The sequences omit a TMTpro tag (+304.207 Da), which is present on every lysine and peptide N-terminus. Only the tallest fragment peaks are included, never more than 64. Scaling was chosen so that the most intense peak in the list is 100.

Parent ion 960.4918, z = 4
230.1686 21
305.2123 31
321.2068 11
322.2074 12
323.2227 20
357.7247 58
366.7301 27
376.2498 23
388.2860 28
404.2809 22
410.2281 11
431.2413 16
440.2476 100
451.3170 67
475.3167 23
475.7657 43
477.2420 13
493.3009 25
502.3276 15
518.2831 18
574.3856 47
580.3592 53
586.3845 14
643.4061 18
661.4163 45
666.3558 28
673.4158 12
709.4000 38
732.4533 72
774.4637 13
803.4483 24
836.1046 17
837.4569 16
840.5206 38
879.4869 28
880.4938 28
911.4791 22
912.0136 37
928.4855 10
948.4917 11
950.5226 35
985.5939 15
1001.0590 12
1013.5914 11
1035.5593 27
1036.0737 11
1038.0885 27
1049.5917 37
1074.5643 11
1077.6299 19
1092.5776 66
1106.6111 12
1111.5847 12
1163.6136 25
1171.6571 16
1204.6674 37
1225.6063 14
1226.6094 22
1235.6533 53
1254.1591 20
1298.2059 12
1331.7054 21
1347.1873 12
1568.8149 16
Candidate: VAVSAM[+15.9949]AVGEPGLAS[+79.9663]KPAS[+79.9663]PAAGPTQEEK
Confidence in the match: highly likely
Theoretical neutral mass: 3837.9447 Da | Cleavages seen: 19 of 28 | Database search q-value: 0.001 | Observed mass: 3837.938 Da | Order not shown by the fragments: P11-G12, L13-S19, P20-A21, P24-T25
Fragment assignments: 305.2123 = cleaved tag, 404.2809 = b1, 410.2281 = y4-H2O^2, 451.3170 = y1, 475.3167 = b2, 518.2831 = y6^2, 574.3856 = b3, 580.3592 = y2, 643.4061 = b4-H2O, 661.4163 = b4, 666.3558 = y10^2, 709.4000 = y3, 732.4533 = b5, 837.4569 = y4, 879.4869 = b6, 880.4938 = b6 M+1, 950.5226 = b7, 985.5939 = b8-CH4SO, 1001.0590 = y14-H3PO4^2, 1035.5593 = y6, 1038.0885 = b16-H3PO4^2, 1049.5917 = b8, 1074.5643 = y7-H2O, 1092.5776 = y7, 1106.6111 = b9, 1163.6136 = y8, 1171.6571 = b10-CH4SO, 1225.6063 = y17^2, 1235.6533 = b10, 1254.1591 = b20-H3PO4^2, 1331.7054 = y10, 1568.8149 = y13-H3PO4

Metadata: Enzyme used for proteolysis: trypsin. Fragmented by HCD.